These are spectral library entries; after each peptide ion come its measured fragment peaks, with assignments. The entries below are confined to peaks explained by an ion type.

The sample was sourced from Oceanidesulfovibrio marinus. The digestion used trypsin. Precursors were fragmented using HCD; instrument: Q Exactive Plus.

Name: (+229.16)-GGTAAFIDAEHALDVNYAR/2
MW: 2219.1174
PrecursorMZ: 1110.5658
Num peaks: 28
175.119 44 y_1
230.170 29 intact tag
287.191 9 b_1
445.260 14 b_3
516.298 28 b_4
523.261 12 y_4
587.335 42 b_5
622.331 100 y_5
734.402 36 b_6
737.358 13 y_6
799.911 10 b_14(2+)
847.486 22 b_7
849.438 9 b_15(2+)
921.478 15 y_8
962.515 76 b_8
1033.549 9 b_9
1058.539 31 y_9
1101.564 43 precursor-18(2+)
1102.062 68 precursor-17(2+)
1162.592 27 b_10
1258.616 62 y_11
1299.650 8 b_11
1370.687 9 b_12
1373.646 23 y_12
1486.725 16 y_13
1598.802 34 b_14
1633.802 15 y_14
2046.005 9 b_18
Assignment confidence: 99%